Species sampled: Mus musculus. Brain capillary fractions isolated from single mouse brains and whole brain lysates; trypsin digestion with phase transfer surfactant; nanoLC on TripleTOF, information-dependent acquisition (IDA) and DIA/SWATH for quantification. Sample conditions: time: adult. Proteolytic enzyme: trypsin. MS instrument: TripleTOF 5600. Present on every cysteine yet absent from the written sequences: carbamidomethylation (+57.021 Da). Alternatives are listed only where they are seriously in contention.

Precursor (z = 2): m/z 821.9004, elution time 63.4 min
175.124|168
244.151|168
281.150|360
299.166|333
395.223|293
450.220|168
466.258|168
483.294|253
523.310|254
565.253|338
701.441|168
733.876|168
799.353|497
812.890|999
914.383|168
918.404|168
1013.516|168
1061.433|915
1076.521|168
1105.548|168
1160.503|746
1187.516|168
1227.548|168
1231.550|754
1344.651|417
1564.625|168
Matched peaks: 812.890 is p-H2O++ | 1061.433 is y9+ | 1231.550 is y11+ | 1160.503 is y10+ | 799.353 is y7+ | 1344.651 is y12+ | 565.253 is y5+ | 299.166 is b3+ | 395.223 is b4-NH3+ | 483.294 is b5+ | 450.220 is y4+ | 466.258 is b5-NH3+ | 914.383 is y8+
Rank 1: QGLLAVFDAYDTSDK
Match probability: 0.99
Lower-ranked matches: none in contention
Modified residues: none
Error: -1.4 ppm
Share of listed intensity explained: 71%
Bonds covered: 8 of 14
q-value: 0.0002
Protein: Laminin subunit alpha-1 (Lama1, P19137)
Observed mass: 1641.786 Da
Order taken from the database: Q1-L3, A9-Y10, T12-K15